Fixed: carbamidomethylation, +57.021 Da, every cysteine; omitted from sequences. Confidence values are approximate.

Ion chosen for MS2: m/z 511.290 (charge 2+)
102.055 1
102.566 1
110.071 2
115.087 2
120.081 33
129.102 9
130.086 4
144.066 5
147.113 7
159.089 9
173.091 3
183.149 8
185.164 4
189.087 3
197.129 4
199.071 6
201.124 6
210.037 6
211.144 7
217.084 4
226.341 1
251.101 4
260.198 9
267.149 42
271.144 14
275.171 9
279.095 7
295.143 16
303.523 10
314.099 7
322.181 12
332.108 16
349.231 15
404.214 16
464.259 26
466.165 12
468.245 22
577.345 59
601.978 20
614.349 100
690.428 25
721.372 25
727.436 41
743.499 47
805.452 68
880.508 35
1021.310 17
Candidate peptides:
#1 FFLPLEGAK, almost certain, 99%
Calculated monoisotopic mass: 1020.5644 Da; Explained intensity: 38%; Backbone bonds with an ion: 5 of 8; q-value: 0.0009; Source protein: Nucleosome assembly protein (CHLRE_02g095082v5, A0A2K3E1Q3)
Fragment annotation:
102.055 1 imm(E)
102.566 1 unknown
110.071 2 unknown
115.087 2 unknown
120.081 33 imm(F)
129.102 9 y1-H2O+
130.086 4 y1-NH3+
144.066 5 unknown
147.113 7 y1+
159.089 9 unknown
173.091 3 unknown
183.149 8 unknown
185.164 4 unknown
189.087 3 unknown
197.129 4 unknown
199.071 6 unknown
201.124 6 y2-NH3+
210.037 6 unknown
211.144 7 unknown
217.084 4 unknown
226.341 1 unknown
251.101 4 unknown
260.198 9 unknown
267.149 42 a2+
271.144 14 unknown
275.171 9 y3+
279.095 7 unknown
295.143 16 b2+
303.523 10 unknown
314.099 7 unknown
322.181 12 unknown
332.108 16 unknown
349.231 15 unknown
404.214 16 y4+
464.259 26 unknown
466.165 12 unknown
468.245 22 int. PLEGA
577.345 59 unknown
601.978 20 unknown
614.349 100 y6+
690.428 25 unknown
721.372 25 unknown
727.436 41 y7+
743.499 47 unknown
805.452 68 unknown
880.508 35 unknown
1021.310 17 unknown
Probable co-eluting peptide: DTDILAAFR, charge 2, m/z 511.27; its peaks: b2+ (217.084), b3+ (332.108), y4+ (464.259), y5+ (577.345), y6+ (690.428), y7+ (805.452)

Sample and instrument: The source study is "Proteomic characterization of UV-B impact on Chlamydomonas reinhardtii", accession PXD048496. Sample species: Chlamydomonas reinhardtii. Sample details: material: cells, membrane-enriched pellet; treatment: control (UV-B blocked); time: 16 h; medium: High Salt Medium. Peptides were produced with trypsin as the protease. Spectra from Q Exactive HF.